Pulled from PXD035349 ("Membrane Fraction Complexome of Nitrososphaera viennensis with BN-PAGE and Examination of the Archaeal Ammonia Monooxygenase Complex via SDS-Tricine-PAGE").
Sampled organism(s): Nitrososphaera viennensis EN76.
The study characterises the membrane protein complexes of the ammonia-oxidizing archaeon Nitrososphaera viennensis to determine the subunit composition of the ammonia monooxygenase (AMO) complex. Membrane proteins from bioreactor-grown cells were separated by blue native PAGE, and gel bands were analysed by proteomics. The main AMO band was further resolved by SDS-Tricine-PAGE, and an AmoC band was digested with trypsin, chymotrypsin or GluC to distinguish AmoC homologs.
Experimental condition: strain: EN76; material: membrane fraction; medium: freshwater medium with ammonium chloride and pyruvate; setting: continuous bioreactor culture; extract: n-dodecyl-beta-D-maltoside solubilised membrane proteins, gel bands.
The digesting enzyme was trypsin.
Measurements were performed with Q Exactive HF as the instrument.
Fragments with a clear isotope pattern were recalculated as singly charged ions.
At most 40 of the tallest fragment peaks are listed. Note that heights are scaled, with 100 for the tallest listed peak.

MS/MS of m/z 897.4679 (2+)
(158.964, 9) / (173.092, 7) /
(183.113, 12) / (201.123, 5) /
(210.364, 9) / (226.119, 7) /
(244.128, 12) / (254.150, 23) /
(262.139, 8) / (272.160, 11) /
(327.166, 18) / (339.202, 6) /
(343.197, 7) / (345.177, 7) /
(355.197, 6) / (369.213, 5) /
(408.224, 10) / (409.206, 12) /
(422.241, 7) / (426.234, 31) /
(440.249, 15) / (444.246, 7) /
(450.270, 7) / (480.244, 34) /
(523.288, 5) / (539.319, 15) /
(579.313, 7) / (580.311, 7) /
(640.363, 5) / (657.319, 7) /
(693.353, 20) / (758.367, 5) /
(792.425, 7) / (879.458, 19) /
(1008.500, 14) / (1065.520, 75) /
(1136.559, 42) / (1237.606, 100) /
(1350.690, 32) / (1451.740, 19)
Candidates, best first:
* VTAATITAGESVNVAFDK, 0.99
Mods: none; Calculated monoisotopic mass: 1792.9207 Da; Bond coverage: 15 of 17; Organism: Nitrososphaera viennensis; Measured neutral mass: 1792.921 Da; Residues the ladder does not order: V1-T2, D17-K18
Fragment annotation:
- 262.139: y2
- 409.206: y3
- 480.244: y4
- 579.313: y5
- 693.353: y6
- 792.425: y7
- 879.458: y8
- 1008.500: y9
- 1065.520: y10
- 1136.559: y11
- 1237.606: y12
- 1350.690: y13
- 1451.740: y14
- 201.123: b2
- 272.160: b3
- 343.197: b4
- 444.246: b5
- 244.128: y2-H2O
- 183.113: b2-H2O
- 254.150: b3-H2O
- 426.234: b5-H2O
- 539.319: b6-H2O
- 640.363: b7-H2O
- 173.092: TA internal
- 345.177: TAAT internal